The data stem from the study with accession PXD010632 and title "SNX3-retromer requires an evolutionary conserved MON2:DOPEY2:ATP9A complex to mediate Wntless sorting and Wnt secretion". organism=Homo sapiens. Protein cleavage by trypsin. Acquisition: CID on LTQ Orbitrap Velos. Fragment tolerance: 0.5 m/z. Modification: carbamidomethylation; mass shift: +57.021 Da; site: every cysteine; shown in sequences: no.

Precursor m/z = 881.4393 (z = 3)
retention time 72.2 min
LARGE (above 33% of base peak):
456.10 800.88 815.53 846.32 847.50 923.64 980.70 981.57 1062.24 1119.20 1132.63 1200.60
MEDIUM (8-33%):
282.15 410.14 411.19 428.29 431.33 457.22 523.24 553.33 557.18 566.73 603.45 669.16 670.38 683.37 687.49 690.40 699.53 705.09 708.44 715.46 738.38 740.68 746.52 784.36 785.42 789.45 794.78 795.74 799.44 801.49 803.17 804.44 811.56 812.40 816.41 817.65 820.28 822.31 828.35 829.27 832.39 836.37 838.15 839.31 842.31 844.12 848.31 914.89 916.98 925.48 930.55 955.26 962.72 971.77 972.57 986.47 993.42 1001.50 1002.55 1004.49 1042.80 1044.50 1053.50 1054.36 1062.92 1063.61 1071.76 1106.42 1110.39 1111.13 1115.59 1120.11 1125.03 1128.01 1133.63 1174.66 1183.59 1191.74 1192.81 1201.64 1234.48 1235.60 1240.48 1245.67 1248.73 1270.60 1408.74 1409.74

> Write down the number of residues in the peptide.
The peptide is 22 residues long.

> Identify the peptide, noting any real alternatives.
LEYNYNSHNVYIMADKQKNGIK
Chance of being right: 99%
Next best: nothing close

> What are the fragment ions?
980.70 is y17²⁺, 1119.20 is y19²⁺, 800.88 is y20³⁺, 1062.24 is y18²⁺, 1200.60 is y20²⁺, 1132.63 is y10, 923.64 is y16²⁺, 815.53 is y7, 1001.50 is y9, 1248.73 is b21²⁺, 1133.63 is y10 M+1, 687.49 is y6, 811.56 is y14²⁺, 930.55 is y8, 431.33 is y4, 1234.48 is b10, 1408.74 is y12, 816.41 is y7 M+1, 1245.67 is y11, 699.53 is b11²⁺, 705.09 is y12²⁺, 1235.60 is b10 M+1, 1409.74 is y12 M+1, 1042.80 is b17²⁺, 683.37 is b5

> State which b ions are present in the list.
b5, b10, b11, b17 and b21.